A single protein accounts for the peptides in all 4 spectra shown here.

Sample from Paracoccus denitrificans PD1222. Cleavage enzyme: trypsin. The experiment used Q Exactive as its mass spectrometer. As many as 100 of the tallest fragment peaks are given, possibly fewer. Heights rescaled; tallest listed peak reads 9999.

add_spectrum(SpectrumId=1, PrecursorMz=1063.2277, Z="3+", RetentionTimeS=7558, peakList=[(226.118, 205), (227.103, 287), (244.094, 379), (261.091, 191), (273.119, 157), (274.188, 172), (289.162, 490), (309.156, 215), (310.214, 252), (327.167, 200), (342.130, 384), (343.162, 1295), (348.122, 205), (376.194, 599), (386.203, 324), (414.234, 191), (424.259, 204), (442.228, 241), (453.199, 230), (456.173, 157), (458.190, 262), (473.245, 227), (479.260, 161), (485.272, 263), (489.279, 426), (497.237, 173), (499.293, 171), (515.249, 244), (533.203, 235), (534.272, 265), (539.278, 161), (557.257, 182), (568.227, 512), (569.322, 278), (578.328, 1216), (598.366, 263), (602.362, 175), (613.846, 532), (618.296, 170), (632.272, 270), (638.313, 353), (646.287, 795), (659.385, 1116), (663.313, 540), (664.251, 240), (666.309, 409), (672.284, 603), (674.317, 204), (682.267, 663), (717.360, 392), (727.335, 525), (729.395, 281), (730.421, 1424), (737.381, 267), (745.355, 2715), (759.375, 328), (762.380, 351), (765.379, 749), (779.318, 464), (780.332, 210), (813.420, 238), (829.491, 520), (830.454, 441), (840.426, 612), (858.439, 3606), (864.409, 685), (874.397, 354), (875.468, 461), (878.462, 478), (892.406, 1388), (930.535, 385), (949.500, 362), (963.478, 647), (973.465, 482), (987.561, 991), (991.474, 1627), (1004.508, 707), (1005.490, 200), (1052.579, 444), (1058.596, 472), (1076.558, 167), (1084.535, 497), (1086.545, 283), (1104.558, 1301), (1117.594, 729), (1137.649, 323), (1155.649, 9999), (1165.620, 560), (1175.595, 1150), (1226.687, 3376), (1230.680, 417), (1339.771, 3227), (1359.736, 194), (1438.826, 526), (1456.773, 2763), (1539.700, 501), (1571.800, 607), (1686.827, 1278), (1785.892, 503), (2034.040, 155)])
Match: LVMESGGAIPEPEDGGPLVIAPAGTVAGLISGGR - confident, 99%
Annotated peaks: y13 at 1155.649 | b9 at 858.439 | y14 at 1226.687 | y15 at 1339.771 | b8 at 745.355 | y8 at 730.421 | y13++ at 578.328 | y7 at 659.385 | y11 at 987.561 | b9-H2O at 840.426 | y4 at 376.194 | y25++ at 1165.620 | y14++ at 613.846 | y16 at 1438.826 | y9 at 829.491 | int(PEPED) at 568.227 | b16 at 1539.700 | b11 at 1084.535 | y3 at 289.162 | y12 at 1058.596 | y23++ at 1052.579 | y5 at 489.279 | a8 at 717.360 | y10 at 930.535 | int(PED) at 342.130 | int(PE) at 227.103 | y13-H2O++ at 569.322 | int(PLV) at 310.214 | int(PEPE) at 453.199 | b4 at 473.245 | int(PAG) at 226.118 | int(MES) at 348.122 | b7 at 674.317 | int(PAGT) at 327.167 | int(ME) at 261.091 | y6 at 602.362 | int(PEDGG) at 456.173 | int(SGGA) at 273.119

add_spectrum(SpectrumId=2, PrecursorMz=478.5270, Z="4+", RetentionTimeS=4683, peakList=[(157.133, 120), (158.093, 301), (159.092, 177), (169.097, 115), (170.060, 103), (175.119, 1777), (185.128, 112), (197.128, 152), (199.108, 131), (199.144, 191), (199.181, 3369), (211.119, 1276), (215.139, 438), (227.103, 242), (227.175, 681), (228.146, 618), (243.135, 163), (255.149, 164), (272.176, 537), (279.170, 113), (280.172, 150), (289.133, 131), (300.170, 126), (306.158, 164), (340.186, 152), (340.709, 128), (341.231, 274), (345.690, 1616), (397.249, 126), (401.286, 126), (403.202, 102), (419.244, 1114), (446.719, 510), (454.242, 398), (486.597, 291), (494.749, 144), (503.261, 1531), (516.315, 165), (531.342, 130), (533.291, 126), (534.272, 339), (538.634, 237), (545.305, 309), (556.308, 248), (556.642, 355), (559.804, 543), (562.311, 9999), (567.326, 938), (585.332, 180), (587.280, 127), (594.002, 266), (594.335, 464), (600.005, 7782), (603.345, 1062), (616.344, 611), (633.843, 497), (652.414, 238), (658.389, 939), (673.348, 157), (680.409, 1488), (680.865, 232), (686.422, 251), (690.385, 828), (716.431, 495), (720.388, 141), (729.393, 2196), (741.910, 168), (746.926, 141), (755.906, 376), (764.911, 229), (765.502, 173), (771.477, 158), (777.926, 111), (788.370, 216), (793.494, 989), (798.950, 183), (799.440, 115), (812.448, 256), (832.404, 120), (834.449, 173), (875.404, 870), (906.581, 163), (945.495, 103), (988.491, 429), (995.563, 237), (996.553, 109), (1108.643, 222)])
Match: LLARPELILSDRDLMR - confident, 99%
Annotated peaks: y14+++ at 562.311 | y15+++ at 600.005 | a2 at 199.181 | y12++ at 729.393 | y1 at 175.119 | y5++ at 345.690 | y8++ at 503.261 | b6 at 680.409 | y3 at 419.244 | b7 at 793.494 | y7-NH3 at 875.404 | b2 at 227.175 | int(AR) at 228.146 | y10++ at 616.344 | y9++ at 559.804 | y7++ at 446.719 | int(EL-CO) at 215.139 | y8-NH3 at 988.491 | y11+++ at 454.242 | y4 at 534.272 | y1-NH3 at 158.093 | y12+++ at 486.597 | int(LAR) at 341.231 | int(PE) at 227.103 | a6 at 652.414 | y13+++ at 538.634 | y11++ at 680.865 | y6-NH3 at 788.370 | a7 at 765.502 | y14-NH3++ at 834.449 | y2 at 306.158 | b8 at 906.581 | int(EL) at 243.135 | y5-NH3 at 673.348 | int(PEL) at 340.186 | y8-NH3++ at 494.749 | y12-H2O++ at 720.388 | b13++ at 746.926 | y2-NH3 at 289.133 | int(PE-CO) at 199.108 | b6++ at 340.709 | b7++ at 397.249 | int(LA-CO) at 157.133 | int(LA) at 185.128 | y6++ at 403.202

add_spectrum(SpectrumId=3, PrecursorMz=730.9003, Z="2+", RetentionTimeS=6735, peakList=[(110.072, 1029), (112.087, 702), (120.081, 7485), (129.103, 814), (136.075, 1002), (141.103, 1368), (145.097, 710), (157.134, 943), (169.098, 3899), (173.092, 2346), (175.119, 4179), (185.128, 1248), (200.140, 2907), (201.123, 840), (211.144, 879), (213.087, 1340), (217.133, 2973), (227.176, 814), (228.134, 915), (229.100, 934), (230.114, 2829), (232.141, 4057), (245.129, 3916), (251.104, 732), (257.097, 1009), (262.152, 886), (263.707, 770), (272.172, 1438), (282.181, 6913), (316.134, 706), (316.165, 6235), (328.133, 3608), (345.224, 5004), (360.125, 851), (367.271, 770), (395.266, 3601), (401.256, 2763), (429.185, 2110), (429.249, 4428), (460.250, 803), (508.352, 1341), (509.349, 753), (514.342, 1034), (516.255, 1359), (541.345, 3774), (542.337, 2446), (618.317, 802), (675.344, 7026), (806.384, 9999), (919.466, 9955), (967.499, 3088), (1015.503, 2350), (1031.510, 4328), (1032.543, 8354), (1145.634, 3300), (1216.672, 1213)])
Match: FPALLLMGSADIGR - confident, 99%
Annotated peaks: y8 at 806.384 | y9 at 919.466 | y10 at 1032.543 | F immonium at 120.081 | y7 at 675.344 | int(PAL) at 282.181 | b3 at 316.165 | y3 at 345.224 | b4 at 429.249 | y1 at 175.119 | y2 at 232.141 | b2 at 245.129 | int(PA) at 169.098 | int(PALL) at 395.266 | y11 at 1145.634 | a2 at 217.133 | a4 at 401.256 | b5 at 542.337 | int(PA-CO) at 141.103 | int(PALLL) at 508.352 | int(AL) at 185.128 | y12 at 1216.672 | a5 at 514.342 | int(AL-CO) at 157.134 | int(LL) at 227.176 | y4 at 460.250 | y6 at 618.317 | R-NH3 immonium at 112.087

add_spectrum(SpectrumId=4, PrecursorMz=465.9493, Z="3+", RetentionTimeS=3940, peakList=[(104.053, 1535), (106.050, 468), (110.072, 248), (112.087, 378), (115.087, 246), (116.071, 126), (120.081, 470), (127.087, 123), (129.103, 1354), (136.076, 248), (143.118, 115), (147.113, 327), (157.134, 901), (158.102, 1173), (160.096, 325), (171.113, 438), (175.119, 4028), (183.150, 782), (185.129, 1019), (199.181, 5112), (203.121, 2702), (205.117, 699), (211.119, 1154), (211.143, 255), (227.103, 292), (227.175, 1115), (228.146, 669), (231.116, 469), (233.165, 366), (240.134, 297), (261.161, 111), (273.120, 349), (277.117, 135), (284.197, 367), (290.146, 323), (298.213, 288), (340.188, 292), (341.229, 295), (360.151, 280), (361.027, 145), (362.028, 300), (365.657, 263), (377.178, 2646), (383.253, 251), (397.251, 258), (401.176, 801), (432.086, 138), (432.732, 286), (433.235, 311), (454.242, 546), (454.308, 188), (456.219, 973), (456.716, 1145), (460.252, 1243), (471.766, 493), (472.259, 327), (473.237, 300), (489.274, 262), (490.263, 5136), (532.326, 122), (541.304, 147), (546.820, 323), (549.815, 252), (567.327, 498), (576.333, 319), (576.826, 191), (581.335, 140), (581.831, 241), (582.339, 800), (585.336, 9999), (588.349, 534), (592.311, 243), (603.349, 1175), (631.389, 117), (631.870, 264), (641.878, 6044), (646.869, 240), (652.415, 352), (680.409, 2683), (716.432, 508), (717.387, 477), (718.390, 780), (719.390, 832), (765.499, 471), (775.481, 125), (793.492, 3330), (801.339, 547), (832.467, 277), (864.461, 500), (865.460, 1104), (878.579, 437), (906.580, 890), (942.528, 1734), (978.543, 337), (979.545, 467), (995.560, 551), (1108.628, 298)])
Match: LLARPELILSDR - confident, 99%
Annotated peaks: y10++ at 585.336 | y11++ at 641.878 | y4 at 490.263 | a2 at 199.181 | y1 at 175.119 | b7 at 793.492 | b6 at 680.409 | y3 at 377.178 | y8 at 942.528 | y5 at 603.349 | b2 at 227.175 | int(LA) at 185.129 | int(LA-CO) at 157.134 | b8 at 906.580 | int(AR) at 228.146 | int(ARPE) at 454.242 | y6 at 716.432 | y8++ at 471.766 | a7 at 765.499 | a8 at 878.579 | R-NH3 immonium at 112.087 | a6 at 652.415 | y2-NH3 at 273.120 | y2 at 290.146 | y10-H2O++ at 576.333 | y4-NH3 at 473.237 | int(LAR) at 341.229 | int(PEL) at 340.188 | int(PE) at 227.103 | b3 at 298.213 | y3-NH3 at 360.151 | b7++ at 397.251 | y9++ at 549.815 | y10-NH3++ at 576.826 | y9-NH3++ at 541.304 | b7-H2O at 775.481
Probably mixed in: MVALIFEKPSTR (3+), giving b2 at 231.116 | y4 at 460.252 | y5 at 588.349 | y6 at 717.387 | y7 at 864.461

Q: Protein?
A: DUF484 family protein (Pden_2500, A1B4Z3).

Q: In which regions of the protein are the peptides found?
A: LLARPELILSDR (17-28), LLARPELILSDRDLMR (17-32), LVMESGGAIPEPEDGGPLVIAPAGTVAGLISGGR (120-153), FPALLLMGSADIGR (196-209).

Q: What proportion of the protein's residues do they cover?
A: Residue count: 64 covered of 236 total (27%).